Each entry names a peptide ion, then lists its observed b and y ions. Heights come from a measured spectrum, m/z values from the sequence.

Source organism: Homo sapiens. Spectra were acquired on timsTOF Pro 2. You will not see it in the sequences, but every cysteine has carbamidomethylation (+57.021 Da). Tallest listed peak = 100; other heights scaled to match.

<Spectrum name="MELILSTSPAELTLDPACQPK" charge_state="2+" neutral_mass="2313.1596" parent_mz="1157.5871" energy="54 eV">
<mz>244.166 374.174 487.258 532.255 600.343 687.375 700.345 815.372 1029.503 1142.587 1172.587 1439.720</mz>
<rel_int>28 100 44 31 24 36 50 30 28 14 23 16</rel_int>
<label>"y2" "b3" "b4" "y4" "b5" "b6" "y6" "y7" "y9" "y10" "b11" "y13"</label>
</Spectrum>

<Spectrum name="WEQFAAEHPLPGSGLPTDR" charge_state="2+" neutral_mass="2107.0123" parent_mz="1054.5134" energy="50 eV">
<mz>290.146 444.188 488.246 591.256 662.293 733.330 862.373 899.458 999.432 1109.595 1209.569 1246.654 1446.734</mz>
<rel_int>100 55 79 84 97 60 47 82 56 64 35 80 74</rel_int>
<label>"y2" "b3" "y4" "b4" "b5" "b6" "b7" "y9" "b8" "y11" "b10" "y12" "y14"</label>
</Spectrum>

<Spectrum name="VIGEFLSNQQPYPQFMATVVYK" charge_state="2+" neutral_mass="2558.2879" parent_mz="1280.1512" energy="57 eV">
<mz>409.245 508.313 546.292 659.376 811.438 988.510 1116.568 1443.734</mz>
<rel_int>42 76 100 39 71 48 42 33</rel_int>
<label>"y3" "y4" "b5" "b6" "y7" "b9" "b10" "y12"</label>
</Spectrum>

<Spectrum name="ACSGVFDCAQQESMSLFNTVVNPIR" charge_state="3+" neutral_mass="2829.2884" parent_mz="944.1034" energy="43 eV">
<mz>385.256 499.299 697.436 912.526 1059.595 1390.751</mz>
<rel_int>100 7 79 35 33 29</rel_int>
<label>"y3" "y4" "y6" "y8" "y9" "y12"</label>
</Spectrum>

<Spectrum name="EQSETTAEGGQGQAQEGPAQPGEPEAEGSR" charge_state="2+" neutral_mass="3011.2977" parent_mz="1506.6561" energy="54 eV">
<mz>519.252 648.295 745.348 876.358 933.380 1028.464</mz>
<rel_int>50 100 82 60 58 62</rel_int>
<label>"y5" "y6" "y7" "b8" "b9" "y10"</label>
</Spectrum>

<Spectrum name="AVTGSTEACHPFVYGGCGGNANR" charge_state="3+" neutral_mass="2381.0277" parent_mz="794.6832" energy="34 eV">
<mz>513.215 531.263 588.285 684.809 748.315 789.356 833.354 862.358 877.372 1025.422 1027.434 1055.945 1106.468</mz>
<rel_int>100 35 83 65 60 47 68 39 24 51 49 59 30</rel_int>
<label>"y10 2+" "y5" "y6" "y13 2+" "y7" "b15 2+" "y15 2+" "y9" "b9" "y10" "y19 2+" "y20 2+" "y21 2+"</label>
</Spectrum>

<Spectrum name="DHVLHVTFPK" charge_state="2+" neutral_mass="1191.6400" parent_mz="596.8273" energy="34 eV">
<mz>244.166 253.093 352.162 391.234 465.246 492.282 591.350 602.305 701.373 728.409 802.421 841.493 940.561 949.489</mz>
<rel_int>61 58 39 59 65 32 56 100 54 48 84 62 49 37</rel_int>
<label>"y2" "b2" "b3" "y3" "b4" "y4" "y5" "b5" "b6" "y6" "b7" "y7" "y8" "b8"</label>
</Spectrum>

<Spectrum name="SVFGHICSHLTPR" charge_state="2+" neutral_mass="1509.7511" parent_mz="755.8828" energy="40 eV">
<mz>373.219 528.257 623.362 641.341 710.394 870.425 888.403 983.509 1120.568 1177.589 1239.594 1324.658</mz>
<rel_int>67 100 41 52 10 98 20 51 23 67 19 38</rel_int>
<label>"y3" "b5" "y5" "b6" "y6" "y7" "b8" "y8" "y9" "y10" "b11" "y11"</label>
</Spectrum>

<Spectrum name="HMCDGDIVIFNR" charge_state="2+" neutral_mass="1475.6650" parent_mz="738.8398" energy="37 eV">
<mz>269.107 429.137 436.230 544.164 549.314 601.186 648.383 716.213 761.467 829.297 876.494 928.365 933.515 1041.449 1048.542 1188.518 1208.573 1339.613</mz>
<rel_int>63 97 91 33 90 53 97 53 59 48 63 42 74 24 44 38 100 40</rel_int>
<label>"b2" "b3" "y3" "b4" "y4" "b5" "y5" "b6" "y6" "b7" "y7" "b8" "y8" "b9" "y9" "b10" "y10" "y11"</label>
</Spectrum>